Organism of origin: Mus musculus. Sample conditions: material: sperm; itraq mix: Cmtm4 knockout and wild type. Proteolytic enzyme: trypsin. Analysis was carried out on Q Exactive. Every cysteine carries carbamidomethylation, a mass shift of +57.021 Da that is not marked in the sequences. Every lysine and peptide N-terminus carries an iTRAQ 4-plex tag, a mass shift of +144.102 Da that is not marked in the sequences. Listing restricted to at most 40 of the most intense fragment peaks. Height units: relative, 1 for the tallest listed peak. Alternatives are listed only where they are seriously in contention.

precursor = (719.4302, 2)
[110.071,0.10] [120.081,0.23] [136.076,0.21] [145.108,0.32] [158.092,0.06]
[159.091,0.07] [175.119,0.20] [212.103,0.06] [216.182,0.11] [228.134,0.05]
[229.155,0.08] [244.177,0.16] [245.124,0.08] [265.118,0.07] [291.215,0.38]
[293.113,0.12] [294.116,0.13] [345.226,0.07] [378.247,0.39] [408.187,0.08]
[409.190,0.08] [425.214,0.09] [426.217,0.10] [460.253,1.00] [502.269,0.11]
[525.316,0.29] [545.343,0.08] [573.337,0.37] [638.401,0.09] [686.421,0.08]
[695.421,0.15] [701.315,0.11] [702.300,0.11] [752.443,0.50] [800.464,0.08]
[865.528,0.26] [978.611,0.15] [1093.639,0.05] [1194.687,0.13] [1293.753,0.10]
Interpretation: VTDLLGGLFSK (99%)
Elemental formula: C61[13C]6H112N14[15N]2O18
Calculated monoisotopic mass: 1436.8483 Da
Error: -1.7 ppm
Cleavages seen: 10 of 10
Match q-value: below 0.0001
Species: Mus musculus
Neutral mass: 1436.846 Da
Identified fragments: 460.253 (b3), 752.443 (y6), 378.247 (y2), 291.215 (y1), 573.337 (b4), 145.108 (cleaved tag), 525.316 (y3), 865.528 (y7), 120.081 (F immonium), 244.177 (b1), 695.421 (y5), 978.611 (y8), 1194.687 (y10), 216.182 (a1), 638.401 (y4), 686.421 (b5), 545.343 (a4), 800.464 (b7), 345.226 (b2), 1093.639 (y9), 228.134 (internal-LGG)